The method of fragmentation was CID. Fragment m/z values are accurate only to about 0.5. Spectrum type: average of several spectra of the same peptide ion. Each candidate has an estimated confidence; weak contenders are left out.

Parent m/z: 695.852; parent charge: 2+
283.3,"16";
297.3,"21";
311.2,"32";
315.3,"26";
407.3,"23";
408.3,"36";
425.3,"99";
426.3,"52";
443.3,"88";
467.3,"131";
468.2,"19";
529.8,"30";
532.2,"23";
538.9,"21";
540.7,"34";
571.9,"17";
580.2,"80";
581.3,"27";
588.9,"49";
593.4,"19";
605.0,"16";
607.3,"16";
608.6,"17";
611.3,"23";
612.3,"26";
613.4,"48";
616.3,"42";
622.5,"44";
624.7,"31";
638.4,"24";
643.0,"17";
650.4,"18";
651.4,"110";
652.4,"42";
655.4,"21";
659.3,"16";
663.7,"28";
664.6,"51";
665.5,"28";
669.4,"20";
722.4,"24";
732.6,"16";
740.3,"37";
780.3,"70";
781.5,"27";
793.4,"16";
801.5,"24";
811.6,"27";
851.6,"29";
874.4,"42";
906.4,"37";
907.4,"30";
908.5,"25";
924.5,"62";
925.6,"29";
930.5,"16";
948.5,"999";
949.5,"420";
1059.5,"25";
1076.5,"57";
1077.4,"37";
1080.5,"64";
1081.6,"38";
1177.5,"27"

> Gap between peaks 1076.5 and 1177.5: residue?
The observed gap, 101.0, agrees with the residue mass of threonine (T), 101.0.

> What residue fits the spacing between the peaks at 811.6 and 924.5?
Peak-to-peak difference 112.9; matches leucine or isoleucine (L/I), residue mass 113.1.

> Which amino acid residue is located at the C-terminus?
Glutamate (E)

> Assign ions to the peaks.
297.3  b4-18
311.2  y2
315.3  b4
425.3  b5-18
443.3  b5
467.3  y3
468.2  y3 M+1
580.2  y4
581.3  y4 M+1
611.3  b7
651.4  y5
652.4  y5 M+1
722.4  b8-18
740.3  b8
780.3  y6
811.6  b9
906.4  b10-18
924.5  b10
925.6  b10 M+1
948.5  y8
949.5  y8 M+1
1059.5  y9-17
1076.5  y9
1077.4  y9 M+1
1080.5  b11
1081.6  b11 M+1
1177.5  y10

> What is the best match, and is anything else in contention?
AAATQPAEALRYE (99%)

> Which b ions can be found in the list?
b4, b5, b7, b8, b9, b10 and b11.

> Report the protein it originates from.
Lipoprotein-releasing system transmembrane protein LolC (lolC, P0ADC3), residues 387 to 399.